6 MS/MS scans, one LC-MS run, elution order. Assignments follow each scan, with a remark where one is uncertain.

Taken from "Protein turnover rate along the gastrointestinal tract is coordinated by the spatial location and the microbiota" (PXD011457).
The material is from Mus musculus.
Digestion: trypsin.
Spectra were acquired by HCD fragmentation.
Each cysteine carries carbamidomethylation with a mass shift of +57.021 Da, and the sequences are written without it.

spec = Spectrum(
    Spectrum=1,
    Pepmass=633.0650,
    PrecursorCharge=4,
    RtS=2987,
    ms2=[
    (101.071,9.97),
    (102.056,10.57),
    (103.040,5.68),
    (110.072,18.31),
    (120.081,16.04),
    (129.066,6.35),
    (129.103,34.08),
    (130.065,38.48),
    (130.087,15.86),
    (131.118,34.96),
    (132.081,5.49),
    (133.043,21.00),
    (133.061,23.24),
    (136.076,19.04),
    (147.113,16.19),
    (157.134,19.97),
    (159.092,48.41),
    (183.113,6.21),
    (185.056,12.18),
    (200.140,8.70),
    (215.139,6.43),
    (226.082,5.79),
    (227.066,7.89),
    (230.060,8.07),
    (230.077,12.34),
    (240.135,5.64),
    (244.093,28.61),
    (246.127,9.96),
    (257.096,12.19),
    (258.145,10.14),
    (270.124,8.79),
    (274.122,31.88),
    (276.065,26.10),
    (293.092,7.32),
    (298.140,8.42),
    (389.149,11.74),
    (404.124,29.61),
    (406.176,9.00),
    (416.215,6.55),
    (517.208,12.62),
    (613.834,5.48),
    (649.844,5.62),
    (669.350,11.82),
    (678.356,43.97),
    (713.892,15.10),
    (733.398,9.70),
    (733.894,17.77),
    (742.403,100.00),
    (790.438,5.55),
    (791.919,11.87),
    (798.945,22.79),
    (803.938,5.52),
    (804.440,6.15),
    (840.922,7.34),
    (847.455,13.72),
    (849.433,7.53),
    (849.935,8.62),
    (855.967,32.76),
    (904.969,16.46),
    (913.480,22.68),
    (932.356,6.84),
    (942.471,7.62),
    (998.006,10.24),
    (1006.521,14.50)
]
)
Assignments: 101.071: Imm-Q, 102.056: Imm-E, 110.072: Imm-H, 129.103: y(1)-H2O, 130.087: y(1)-NH3, 133.043: Imm-C(cam), 147.113: y(1), 159.092: Imm-W, 215.139: internal-LT, 230.077: internal-DN, 244.093: internal-DQ, 246.127: a(2), 258.145: y(2)-H2O, 274.122: b(2), 276.065: internal-CD, 389.149: b(3), 404.124: internal-CDQ, 517.208: b(4), 613.834: y(10)++, 713.892: y(12)++, 733.398: y(13)-H2O++, 733.894: y(13)-NH3++, 742.403: y(13)++, 790.438: y(14)-NH3++, 798.945: y(14)++, 847.455: y(15)-NH3++, 855.967: y(15)++, 904.969: y(16)-NH3++, 913.480: y(16)++, 932.356: b(7), 998.006: y(17)-NH3++, 1006.521: y(17)++
Candidate peptides:
1. ICDQWDNLGSLTHSRREALEK with an M+1 precursor [near certain, 99%]
Calculated monoisotopic mass: 2527.2238 Da
Bonds covered: 10 of 20
Residues whose order the peaks leave open: I1-C2, S10-L11, T12-E20

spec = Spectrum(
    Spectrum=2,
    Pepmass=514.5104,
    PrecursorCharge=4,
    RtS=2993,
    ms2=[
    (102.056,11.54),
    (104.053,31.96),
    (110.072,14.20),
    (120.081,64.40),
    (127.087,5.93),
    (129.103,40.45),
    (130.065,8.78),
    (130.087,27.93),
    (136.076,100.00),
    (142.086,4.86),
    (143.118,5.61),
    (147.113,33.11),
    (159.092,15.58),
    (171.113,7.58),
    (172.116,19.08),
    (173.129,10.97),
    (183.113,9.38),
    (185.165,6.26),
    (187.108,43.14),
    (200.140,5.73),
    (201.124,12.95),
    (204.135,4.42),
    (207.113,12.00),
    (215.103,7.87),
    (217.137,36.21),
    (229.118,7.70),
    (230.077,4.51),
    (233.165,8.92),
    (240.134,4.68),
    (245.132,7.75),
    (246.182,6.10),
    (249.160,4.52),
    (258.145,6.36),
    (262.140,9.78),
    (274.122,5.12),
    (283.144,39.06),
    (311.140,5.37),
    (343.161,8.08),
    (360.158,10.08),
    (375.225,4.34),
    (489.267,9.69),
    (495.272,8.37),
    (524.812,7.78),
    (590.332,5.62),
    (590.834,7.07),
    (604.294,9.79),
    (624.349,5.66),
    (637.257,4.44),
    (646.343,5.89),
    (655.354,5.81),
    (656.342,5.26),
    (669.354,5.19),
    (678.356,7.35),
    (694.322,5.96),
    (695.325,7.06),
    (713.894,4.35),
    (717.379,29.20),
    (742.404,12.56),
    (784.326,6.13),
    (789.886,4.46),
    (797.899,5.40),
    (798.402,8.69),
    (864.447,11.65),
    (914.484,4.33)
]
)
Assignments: 102.056: Imm-E, 104.053: Imm-M, 120.081: Imm-F, 129.103: y(1)-H2O, 130.087: y(1)-NH3, 147.113: y(1), 217.137: a(2), 245.132: b(2), 246.182: y(2), 360.158: b(3), 524.812: y(8)++, 590.332: y(9)++, 590.834: y(9)++ M+1, 646.343: y(10)-NH3++, 797.899: y(13)++, 798.402: y(13)++ M+1
Candidate peptides:
1. MLDVDGNEMIERKEFVK with an M+2 precursor [very likely, 90%]
Calculated monoisotopic mass: 2052.0020 Da
Bonds covered: 7 of 16
Residues whose order the peaks leave open: M1-L2, D5-E8, I10-F15

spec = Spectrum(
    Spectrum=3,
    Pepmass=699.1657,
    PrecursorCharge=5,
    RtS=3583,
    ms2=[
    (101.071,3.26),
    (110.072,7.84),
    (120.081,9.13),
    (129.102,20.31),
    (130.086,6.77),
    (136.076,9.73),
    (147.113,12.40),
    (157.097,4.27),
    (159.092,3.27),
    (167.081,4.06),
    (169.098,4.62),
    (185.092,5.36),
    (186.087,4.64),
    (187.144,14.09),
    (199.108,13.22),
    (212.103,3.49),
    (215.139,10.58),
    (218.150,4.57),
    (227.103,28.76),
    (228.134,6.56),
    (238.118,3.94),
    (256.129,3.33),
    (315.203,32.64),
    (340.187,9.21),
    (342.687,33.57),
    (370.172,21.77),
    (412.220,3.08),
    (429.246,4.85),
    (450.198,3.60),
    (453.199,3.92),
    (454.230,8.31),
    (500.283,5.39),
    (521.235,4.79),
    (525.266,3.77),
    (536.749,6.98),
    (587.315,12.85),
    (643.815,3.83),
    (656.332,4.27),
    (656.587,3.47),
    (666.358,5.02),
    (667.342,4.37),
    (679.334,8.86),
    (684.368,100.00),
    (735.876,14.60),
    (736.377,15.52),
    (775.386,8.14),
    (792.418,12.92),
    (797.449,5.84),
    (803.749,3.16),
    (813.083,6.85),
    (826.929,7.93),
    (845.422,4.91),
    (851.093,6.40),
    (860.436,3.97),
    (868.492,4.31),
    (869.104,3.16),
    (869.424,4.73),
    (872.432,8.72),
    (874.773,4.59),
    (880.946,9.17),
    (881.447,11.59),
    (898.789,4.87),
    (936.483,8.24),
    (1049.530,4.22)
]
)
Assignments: 101.071: Imm-Q, 110.072: Imm-H, 129.102: y(1)-H2O, 130.086: y(1)-NH3, 136.076: Imm-Y, 147.113: y(1), 157.097: internal-PS-CO, 167.081: internal-PS-H2O, 169.098: internal-PA, 185.092: internal-PS, 186.087: internal-NA, 187.144: internal-TI-CO, 199.108: internal-PE-CO, 212.103: internal-NP, 215.139: internal-TI, 218.150: y(2), 227.103: internal-PE, 228.134: internal-LN, 238.118: internal-PSA-H2O, 256.129: internal-PSA, 315.203: y(3), 340.187: internal-PEL, 342.687: y(7)++, 370.172: internal-PSAN, 412.220: y(4)-NH3, 429.246: y(4), 453.199: internal-PEPE, 454.230: internal-PELN, 500.283: y(5), 525.266: internal-PELNA, 536.749: b(8)++, 587.315: y(6), 643.815: b(10)++, 666.358: y(7)-H2O, 667.342: y(7)-NH3, 679.334: b(11)++, 684.368: y(7), 735.876: b(12)++, 736.377: b(12)++ M+1, 775.386: b(19)+++, 792.418: b(13)++, 797.449: y(8), 813.083: b(20)+++, 851.093: b(21)+++, 868.492: y(9), 872.432: b(14)++, 874.773: b(22)+++, 936.483: b(15)++, 1049.530: b(17)++
Candidate peptides:
1. ERYQSHRDTIALLCKPEPELNAAIPSANPAK with an M+2 precursor [near certain, 98%]
Calculated monoisotopic mass: 3488.7834 Da
Bonds covered: 20 of 30
Residues whose order the peaks leave open: E1-D8, T9-I10, P16-E17, P18-E19

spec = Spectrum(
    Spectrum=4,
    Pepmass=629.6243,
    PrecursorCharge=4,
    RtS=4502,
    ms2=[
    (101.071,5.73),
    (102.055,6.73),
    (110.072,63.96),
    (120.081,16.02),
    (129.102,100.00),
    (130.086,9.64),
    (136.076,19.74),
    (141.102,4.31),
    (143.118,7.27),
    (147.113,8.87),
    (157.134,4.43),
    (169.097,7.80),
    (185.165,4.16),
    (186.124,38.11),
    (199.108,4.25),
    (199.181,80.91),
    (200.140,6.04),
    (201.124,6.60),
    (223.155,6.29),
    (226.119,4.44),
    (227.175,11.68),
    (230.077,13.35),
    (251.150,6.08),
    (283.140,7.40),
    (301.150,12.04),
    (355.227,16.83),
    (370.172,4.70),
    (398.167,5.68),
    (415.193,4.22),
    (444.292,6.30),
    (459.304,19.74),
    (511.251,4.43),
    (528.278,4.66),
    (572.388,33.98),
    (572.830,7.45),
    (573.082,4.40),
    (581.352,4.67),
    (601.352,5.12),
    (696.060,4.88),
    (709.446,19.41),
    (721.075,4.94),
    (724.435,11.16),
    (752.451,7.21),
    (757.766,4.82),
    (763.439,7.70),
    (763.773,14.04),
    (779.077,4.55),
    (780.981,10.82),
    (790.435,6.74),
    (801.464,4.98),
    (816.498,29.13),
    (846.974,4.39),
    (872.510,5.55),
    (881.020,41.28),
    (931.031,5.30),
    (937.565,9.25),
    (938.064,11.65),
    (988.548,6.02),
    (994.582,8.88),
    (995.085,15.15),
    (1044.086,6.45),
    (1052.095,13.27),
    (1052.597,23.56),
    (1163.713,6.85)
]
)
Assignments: 101.071: Imm-Q, 102.055: Imm-E, 110.072: Imm-H, 129.102: y(1)-H2O, 130.086: y(1)-NH3, 147.113: y(1), 186.124: y(2)-H2O, 199.181: a(2), 223.155: internal-LH-CO, 227.175: b(2), 230.077: internal-DN, 251.150: internal-LH, 301.150: internal-GKD, 355.227: y(6)++, 415.193: internal-GKDN, 459.304: y(4), 572.388: y(5), 572.830: y(20)++++, 573.082: y(20)++++ M+1, 709.446: y(6), 724.435: y(12)++, 763.439: y(20)+++, 763.773: y(20)+++ M+1, 780.981: y(13)++, 790.435: b(14)++, 816.498: y(14)++, 846.974: b(15)++, 872.510: y(15)-NH3++, 881.020: y(15)++, 937.565: y(16)++, 938.064: y(16)++ M+1, 994.582: y(17)++, 995.085: y(17)++ M+1, 1052.095: y(18)++, 1052.597: y(18)++ M+1, 1163.713: y(10)
Candidate peptides:
1. IIGKDNLEALQRPMLLHLVRGK with an M+1 precursor [near certain, 99%]
Calculated monoisotopic mass: 2513.4628 Da
Bonds covered: 15 of 21
Residues whose order the peaks leave open: G3-K4, Q11-R12, P13-M14, V19-G21

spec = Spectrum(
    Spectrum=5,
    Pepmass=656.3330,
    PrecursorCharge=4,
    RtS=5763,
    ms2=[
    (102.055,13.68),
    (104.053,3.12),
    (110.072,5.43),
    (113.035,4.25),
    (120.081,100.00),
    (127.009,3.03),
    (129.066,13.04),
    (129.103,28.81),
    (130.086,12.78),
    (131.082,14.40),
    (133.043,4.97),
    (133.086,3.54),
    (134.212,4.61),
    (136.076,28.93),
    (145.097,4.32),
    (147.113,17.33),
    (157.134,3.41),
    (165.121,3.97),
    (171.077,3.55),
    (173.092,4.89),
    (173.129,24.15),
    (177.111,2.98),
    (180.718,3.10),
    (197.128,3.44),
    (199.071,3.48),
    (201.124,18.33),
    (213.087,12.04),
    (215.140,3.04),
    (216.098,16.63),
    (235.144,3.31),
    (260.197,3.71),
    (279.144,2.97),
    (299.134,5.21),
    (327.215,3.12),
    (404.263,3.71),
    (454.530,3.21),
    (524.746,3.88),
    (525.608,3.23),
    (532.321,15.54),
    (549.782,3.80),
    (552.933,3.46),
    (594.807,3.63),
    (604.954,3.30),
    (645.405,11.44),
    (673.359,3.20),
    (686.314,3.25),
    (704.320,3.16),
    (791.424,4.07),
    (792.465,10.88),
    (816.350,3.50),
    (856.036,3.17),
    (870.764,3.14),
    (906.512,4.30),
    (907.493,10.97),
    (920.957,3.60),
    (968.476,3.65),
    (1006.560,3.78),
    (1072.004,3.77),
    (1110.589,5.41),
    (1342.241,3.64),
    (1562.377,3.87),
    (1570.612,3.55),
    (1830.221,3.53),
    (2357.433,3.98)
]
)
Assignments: 102.055: Imm-E, 120.081: Imm-F, 129.103: y(1)-H2O, 130.086: y(1)-NH3, 133.043: Imm-C(cam), 136.076: Imm-Y, 145.097: internal-TA-CO, 147.113: y(1), 173.092: internal-TA, 199.071: b(2)-NH3, 216.098: b(2), 299.134: b(3)-H2O, 327.215: internal-AVR, 404.263: y(3), 532.321: y(4), 645.405: y(5), 906.512: y(7)
Candidate peptides:
1. TNTAVRPYCFIEFDNFIQRTK with an M+2 precursor [very likely, 90%]
Calculated monoisotopic mass: 2619.2904 Da
Bonds covered: 6 of 20
Residues whose order the peaks leave open: T1-N2, T3-D14, N15-F16, R19-T20

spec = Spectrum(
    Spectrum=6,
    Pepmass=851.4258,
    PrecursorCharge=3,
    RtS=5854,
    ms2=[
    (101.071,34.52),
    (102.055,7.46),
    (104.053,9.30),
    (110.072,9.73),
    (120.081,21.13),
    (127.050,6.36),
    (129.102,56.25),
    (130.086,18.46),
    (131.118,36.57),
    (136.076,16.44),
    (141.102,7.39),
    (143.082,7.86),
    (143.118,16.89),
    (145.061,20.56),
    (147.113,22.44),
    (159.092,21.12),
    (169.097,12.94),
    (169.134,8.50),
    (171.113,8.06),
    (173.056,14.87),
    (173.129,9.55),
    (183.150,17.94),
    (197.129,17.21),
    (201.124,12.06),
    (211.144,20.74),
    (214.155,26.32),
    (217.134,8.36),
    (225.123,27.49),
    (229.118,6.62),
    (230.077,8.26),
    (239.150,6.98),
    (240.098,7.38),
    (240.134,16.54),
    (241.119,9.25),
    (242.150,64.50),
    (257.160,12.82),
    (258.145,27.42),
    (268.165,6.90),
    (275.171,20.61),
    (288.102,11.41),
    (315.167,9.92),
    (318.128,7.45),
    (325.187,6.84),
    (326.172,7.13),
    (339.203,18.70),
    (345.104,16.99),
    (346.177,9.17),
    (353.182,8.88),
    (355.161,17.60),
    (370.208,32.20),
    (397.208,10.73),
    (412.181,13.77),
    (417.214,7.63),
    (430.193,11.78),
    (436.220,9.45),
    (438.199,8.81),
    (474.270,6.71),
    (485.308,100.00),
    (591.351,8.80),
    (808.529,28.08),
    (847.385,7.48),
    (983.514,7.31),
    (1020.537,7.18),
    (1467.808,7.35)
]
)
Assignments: 102.055: Imm-E, 120.081: Imm-F, 129.102: y(1)-H2O, 130.086: y(1)-NH3, 136.076: Imm-Y, 145.061: a(2), 147.113: y(1), 173.056: b(2), 345.104: b(4), 591.351: y(5), 1020.537: y(9)
Candidate peptides:
1. DGN[Deamidated]GIPAADTLYDVKVSENPFSIK with an M+1 precursor [toss-up, 60%]